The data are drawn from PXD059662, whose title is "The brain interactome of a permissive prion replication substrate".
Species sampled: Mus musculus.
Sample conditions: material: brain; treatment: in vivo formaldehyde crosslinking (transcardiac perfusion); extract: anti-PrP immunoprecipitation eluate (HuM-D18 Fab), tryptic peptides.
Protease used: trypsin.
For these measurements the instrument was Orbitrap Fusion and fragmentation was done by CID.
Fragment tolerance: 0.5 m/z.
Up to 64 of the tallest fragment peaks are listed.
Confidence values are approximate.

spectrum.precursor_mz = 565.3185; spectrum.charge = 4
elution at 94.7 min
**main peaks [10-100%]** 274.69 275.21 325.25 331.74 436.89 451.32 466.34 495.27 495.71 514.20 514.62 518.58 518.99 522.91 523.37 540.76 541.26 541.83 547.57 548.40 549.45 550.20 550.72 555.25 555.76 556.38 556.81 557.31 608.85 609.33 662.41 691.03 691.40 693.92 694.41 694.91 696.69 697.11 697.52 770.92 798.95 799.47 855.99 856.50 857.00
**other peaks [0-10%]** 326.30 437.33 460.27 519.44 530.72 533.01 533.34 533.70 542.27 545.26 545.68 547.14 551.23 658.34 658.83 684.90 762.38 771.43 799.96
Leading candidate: VAPEEHPVLLTEAPLNPK[iTRAQ8plex] - medium, 75%
Neutral mass: 2257.245 Da
Assigned peaks: y2++ at 274.69 | y1 at 451.32 | y2 at 548.40 | y2 M+1 at 549.45 | b12++ at 658.34 | y3 at 662.41 | b13-H2O++ at 684.90 | b13++ at 693.92 | y16+++ at 697.11 | b15++ or y12++ at 798.95 | b16++ at 855.99